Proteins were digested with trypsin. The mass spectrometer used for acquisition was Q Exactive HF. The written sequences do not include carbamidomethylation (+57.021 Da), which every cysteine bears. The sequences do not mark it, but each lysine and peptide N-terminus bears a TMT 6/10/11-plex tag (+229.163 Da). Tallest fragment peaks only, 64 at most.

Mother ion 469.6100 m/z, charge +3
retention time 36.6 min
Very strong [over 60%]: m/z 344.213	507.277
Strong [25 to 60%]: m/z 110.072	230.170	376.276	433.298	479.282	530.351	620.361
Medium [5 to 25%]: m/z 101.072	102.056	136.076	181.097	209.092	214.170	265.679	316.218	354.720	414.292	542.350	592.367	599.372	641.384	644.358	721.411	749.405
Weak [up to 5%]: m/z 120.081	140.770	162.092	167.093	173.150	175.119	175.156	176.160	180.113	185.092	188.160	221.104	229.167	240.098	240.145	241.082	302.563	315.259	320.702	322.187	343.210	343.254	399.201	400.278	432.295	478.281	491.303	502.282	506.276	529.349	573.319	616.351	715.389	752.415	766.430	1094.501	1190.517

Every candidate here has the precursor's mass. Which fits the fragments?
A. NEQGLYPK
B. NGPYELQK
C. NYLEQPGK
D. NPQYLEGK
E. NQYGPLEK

(C)
Match counts for b and y ions: 2 for A, 2 for B, 8 for C, 3 for D and 2 for E.

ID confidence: high
Marked peaks: 376.276 y1, 433.298 y2, 530.351 y3, 265.679 y3(2+), 344.213 b1, 507.277 b2, 620.361 b3, 749.405 b4, 641.384 y4-NH3, 316.218 a1, 479.282 a2, 592.367 a3, 721.411 a4, 101.072 imm. Q, 102.056 imm. E, 136.076 imm. Y, 230.170 whole tag